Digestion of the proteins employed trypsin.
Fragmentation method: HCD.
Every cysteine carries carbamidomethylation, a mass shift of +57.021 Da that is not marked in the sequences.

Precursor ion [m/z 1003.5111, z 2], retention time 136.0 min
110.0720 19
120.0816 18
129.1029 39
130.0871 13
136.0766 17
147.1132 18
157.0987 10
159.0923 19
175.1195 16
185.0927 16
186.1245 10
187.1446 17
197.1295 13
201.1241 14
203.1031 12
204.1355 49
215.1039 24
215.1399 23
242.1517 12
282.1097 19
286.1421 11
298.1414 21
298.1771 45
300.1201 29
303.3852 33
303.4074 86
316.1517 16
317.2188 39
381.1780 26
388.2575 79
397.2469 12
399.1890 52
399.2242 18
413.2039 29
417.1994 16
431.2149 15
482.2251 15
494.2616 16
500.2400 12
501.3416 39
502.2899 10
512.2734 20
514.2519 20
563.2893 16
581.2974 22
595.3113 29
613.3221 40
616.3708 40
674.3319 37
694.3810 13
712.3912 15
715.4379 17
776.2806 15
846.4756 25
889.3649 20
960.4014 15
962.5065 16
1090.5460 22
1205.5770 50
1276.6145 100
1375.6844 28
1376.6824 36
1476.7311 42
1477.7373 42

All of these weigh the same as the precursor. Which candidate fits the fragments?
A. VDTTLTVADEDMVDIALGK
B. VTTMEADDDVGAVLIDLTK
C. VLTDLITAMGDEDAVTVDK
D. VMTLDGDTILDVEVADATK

Option A.

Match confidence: near certain
Annotated peaks: {"129.10": "y1-H2O", "130.09": "y1-NH3", "147.11": "y1", "185.09": "TT-H2O internal", "186.12": "y2-H2O", "187.14": "TL-CO internal", "197.13": "TL-H2O internal", "201.12": "TV internal", "203.10": "TT internal", "204.14": "y2", "215.10": "b2", "215.14": "TL internal", "242.15": "ALG internal", "286.14": "VAD internal", "298.14": "b3-H2O", "316.15": "b3", "317.22": "y3", "388.26": "y4", "399.19": "b4-H2O", "399.22": "VDIA internal", "417.20": "b4", "431.21": "DTTL internal", "501.34": "y5", "512.27": "b5-H2O", "613.32": "b6-H2O", "616.37": "y6", "712.39": "b7-H2O", "715.44": "y7", "846.48": "y8", "1090.55": "y10", "1205.58": "y11", "1276.61": "y12", "1375.68": "y13", "1376.68": "y13+i", "1476.73": "y14", "1477.74": "y14+i"}